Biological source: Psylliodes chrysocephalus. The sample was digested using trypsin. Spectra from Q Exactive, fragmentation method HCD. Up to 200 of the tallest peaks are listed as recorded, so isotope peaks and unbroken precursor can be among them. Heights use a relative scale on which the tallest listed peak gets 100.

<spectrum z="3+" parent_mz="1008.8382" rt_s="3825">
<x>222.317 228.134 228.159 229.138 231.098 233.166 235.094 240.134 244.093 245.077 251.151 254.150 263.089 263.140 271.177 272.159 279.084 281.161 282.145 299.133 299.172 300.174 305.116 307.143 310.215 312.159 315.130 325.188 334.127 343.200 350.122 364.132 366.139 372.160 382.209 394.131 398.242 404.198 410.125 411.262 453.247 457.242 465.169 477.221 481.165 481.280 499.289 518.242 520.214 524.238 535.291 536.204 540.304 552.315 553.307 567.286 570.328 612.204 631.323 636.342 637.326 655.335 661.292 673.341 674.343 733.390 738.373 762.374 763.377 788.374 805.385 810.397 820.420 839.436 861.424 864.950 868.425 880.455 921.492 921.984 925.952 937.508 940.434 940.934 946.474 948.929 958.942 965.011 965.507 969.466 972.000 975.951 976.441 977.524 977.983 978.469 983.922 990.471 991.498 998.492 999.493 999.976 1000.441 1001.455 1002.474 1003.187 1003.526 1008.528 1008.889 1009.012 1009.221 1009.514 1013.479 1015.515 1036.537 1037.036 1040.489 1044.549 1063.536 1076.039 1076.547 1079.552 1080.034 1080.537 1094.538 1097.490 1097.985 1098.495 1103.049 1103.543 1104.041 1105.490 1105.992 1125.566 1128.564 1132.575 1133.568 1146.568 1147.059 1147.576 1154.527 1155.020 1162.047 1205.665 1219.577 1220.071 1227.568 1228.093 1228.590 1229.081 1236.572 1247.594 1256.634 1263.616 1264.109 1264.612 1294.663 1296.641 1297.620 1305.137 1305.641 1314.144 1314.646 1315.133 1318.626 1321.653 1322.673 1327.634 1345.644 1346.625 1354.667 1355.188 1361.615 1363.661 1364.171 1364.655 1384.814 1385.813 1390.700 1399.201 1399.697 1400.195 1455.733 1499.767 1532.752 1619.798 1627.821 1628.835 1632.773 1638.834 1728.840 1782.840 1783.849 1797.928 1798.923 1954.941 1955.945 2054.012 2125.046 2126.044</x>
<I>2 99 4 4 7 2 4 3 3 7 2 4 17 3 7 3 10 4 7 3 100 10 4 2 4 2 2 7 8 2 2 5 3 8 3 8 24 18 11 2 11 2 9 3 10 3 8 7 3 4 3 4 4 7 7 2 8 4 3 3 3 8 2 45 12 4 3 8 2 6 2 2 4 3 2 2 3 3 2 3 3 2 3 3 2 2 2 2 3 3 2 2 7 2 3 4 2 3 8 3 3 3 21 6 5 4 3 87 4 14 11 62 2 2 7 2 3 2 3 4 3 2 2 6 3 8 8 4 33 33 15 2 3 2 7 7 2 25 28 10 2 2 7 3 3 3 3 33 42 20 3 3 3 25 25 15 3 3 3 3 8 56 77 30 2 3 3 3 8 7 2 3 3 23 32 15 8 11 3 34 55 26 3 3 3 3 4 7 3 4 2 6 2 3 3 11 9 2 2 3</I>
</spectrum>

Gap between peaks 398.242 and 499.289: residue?
Peak-to-peak difference 101.047; matches threonine (T), residue mass 101.048.

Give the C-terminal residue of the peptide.
That is aspartate (D).

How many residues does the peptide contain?
28 residues.

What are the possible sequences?
NIAVTAYSPLGSPDRPWAKPDDPVLTED
Assignment confidence: 0.99

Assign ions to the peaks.
b2 = 228.134, b2 M+1 = 229.138, int TE = 231.098, y2-18 = 245.077, int AVT-18 = 254.150, y2 = 263.089, a3 = 271.177, int AVT = 272.159, b3-18 = 281.161, b3-17 = 282.145, b3 = 299.172, b3 M+1 = 300.174, int PVL = 310.215, int DPV = 312.159, int AVTA = 343.200, y3 = 364.132, b4 = 398.242, int PVLT = 411.262, y4 = 477.221, b5-18 = 481.280, b5 = 499.289, int PDDPV = 524.238, int PVLTE = 540.304, b6-18 = 552.315, b6-17 = 553.307, b6 = 570.328, int PDDPVL = 637.326, y6-18 = 655.335, y6 = 673.341, y6 M+1 = 674.343, b7 = 733.390, y7 = 788.374, b8 = 820.420, y15-18^2+ = 868.425, y16^2+ = 925.952, y17^2+ = 969.466, y9 = 1000.441, y20-17^2+ = 1094.538, y20^2+ = 1103.049, y20^2+ M+1 = 1103.543, y20^2+ M+2 = 1104.041, y10 = 1128.564, y21^2+ = 1146.568, y22-17^2+ = 1219.577, y22-17^2+ M+1 = 1220.071, y22^2+ = 1228.093, y22^2+ M+1 = 1228.590, y22^2+ M+2 = 1229.081, y23^2+ = 1263.616, y23^2+ M+1 = 1264.109, y23^2+ M+2 = 1264.612, y24-18^2+ = 1305.137, y24-17^2+ = 1305.641, y24^2+ = 1314.144, y24^2+ M+1 = 1314.646, b25-17^2+ = 1322.673, y25-18^2+ = 1354.667, y25^2+ = 1363.661, y25^2+ M+1 = 1364.171, y26-17^2+ = 1390.700, y26^2+ = 1399.201, y26^2+ M+1 = 1399.697, y26^2+ M+2 = 1400.195, y27^2+ = 1455.733, y14 = 1638.834

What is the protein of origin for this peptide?
NADP-dependent oxidoreductase domain-containing protein (PSYICH_LOCUS1266, A0A9P0CCY1), residues 205 to 232.

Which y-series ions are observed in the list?
y2, y3, y4, y6, y7, y9, y10, y14, y16, y17, y20, y21, y22, y23, y24, y25, y26 and y27.

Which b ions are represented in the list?
b2, b3, b4, b5, b6, b7 and b8.